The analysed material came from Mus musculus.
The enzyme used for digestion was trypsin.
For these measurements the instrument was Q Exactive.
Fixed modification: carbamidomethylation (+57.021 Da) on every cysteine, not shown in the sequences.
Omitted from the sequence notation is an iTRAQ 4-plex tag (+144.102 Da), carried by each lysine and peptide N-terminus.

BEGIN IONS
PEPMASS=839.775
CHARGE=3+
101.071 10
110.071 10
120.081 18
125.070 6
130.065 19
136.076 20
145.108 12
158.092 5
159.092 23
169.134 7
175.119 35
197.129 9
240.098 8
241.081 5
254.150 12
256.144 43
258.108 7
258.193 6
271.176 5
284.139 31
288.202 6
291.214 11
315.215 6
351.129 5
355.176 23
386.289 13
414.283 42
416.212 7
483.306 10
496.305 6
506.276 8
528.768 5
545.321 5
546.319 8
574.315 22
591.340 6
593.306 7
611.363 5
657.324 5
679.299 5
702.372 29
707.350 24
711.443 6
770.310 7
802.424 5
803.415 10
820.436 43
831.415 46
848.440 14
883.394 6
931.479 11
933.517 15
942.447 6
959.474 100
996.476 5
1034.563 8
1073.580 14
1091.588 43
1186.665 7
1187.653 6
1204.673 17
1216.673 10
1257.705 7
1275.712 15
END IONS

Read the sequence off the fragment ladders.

Since the precursor at m/z 839.775 has charge 3+, its neutral mass is 2516.303 Da.

The y ions, taken from the C-terminus, build up from water plus a proton (19.018):
y1 175.119: +156.101 = R
y2 288.202: +113.083 = L/I
y4 506.276: +218.074 = perhaps A + M(+15.99), or M + S (order unknown)
y5 593.306: +87.030 = S
y6 707.350: +114.044 = N
y7 820.436: +113.086 = L/I
y8 933.517: +113.081 = L/I
y9 1034.563: +101.046 = T
y10 1091.588: +57.025 = G
y11 1204.673: +113.085 = L/I
y12 1275.712: +71.039 = A
Spacing between the final y ion and MH+: 1241.60 = an unread stretch

Reading from the N-terminal end, the b series starts at a proton (1.007):
b1 258.193: +257.186 = L/I with the terminal +144.10
b2 315.215: +57.022 = G
b3 414.283: +99.068 = V
b4 574.315: +160.032 = C(+57.02)
b5 702.372: +128.057 = Q
b6 831.415: +129.043 = E
b7 959.474: +128.059 = Q

Between the cleavages of b 959.474 and y 1275.712, by the precursor mass: 283.13 = perhaps P + W (order unknown)

Partial sequence: LGVCQEQ(283.13 Da)ALGTLLNS(218.074 Da)LR. Read L as L or I.

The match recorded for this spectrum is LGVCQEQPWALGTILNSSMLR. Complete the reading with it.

PW accounts for the 283.13 gap (calc. 283.132).
SM accounts for the 218.074 gap (calc. 218.073).
Peptide mass: 2516.300 Da (calculated).

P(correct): 99%
Annotated peaks: 959.474 (b7), 831.415 (b6), 256.144 (PW-28 internal), 820.436 (y7), 1091.588 (y10), 414.283 (b3), 175.119 (y1), 284.139 (PW internal), 702.372 (b5), 707.350 (y6), 159.092 (imm W), 355.176 (PWA internal), 574.315 (b4), 1204.673 (y11), 933.517 (y8), 1275.712 (y12), 1073.580 (y10-18), 386.289 (a3), 145.108 (cleaved tag), 931.479 (a7), 803.415 (y7-17), 101.071 (imm Q), 1034.563 (y9), 546.319 (a4), 506.276 (y4), 240.098 (QE-18 internal), 258.108 (QE internal), 593.306 (y5), 1186.665 (y11-18), 1257.705 (y12-18), 1187.653 (y11-17), 315.215 (b2), 942.447 (b7-17), 288.202 (y2), 258.193 (b1), 802.424 (y7-18), 271.176 (y2-17), 158.092 (y1-17)